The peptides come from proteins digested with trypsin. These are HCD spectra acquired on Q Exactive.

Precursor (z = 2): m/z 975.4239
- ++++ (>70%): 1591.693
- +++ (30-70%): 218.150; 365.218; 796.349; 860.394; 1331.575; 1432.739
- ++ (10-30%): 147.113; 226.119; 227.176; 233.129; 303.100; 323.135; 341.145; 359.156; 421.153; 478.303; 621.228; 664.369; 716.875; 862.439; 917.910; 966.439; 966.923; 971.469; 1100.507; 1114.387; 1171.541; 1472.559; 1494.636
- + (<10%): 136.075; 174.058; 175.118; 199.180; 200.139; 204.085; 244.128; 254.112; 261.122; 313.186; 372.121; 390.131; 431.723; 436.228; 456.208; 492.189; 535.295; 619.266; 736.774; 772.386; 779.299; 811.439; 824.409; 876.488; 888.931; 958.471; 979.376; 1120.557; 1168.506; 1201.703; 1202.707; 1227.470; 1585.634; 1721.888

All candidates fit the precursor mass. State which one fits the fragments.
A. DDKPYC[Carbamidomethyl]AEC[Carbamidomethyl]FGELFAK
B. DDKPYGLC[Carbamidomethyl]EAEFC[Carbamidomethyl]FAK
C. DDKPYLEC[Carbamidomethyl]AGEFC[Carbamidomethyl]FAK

Chosen: A (DDKPYC[Carbamidomethyl]AEC[Carbamidomethyl]FGELFAK).

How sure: 99%
Labelled peaks: y13 = 1591.693, y13 2+ = 796.349, y3 = 365.218, y14 2+ = 860.394, y2 = 218.150, y11 = 1331.575, y10 = 1171.541, y15 2+ = 917.910, precursor-NH3 2+ = 966.923, y1 = 147.113, y9 = 1100.507, y4 = 478.303, y8 = 971.469, b12 = 1472.559, y6 = 664.369, b3-H2O = 341.145, y12 = 1494.636, int(PYC[Carbamidomethyl]) = 421.153, b3 = 359.156, int(PY-CO) = 233.129, b13 = 1585.634, int(PY) = 261.122, b12 2+ = 736.774, b5 = 619.266, y7 = 811.439, int(DK) = 244.128, b4 = 456.208, b8 = 979.376, b6 = 779.299, y2-H2O = 200.139, int(PYC[Carbamidomethyl]A) = 492.189, imm Y = 136.075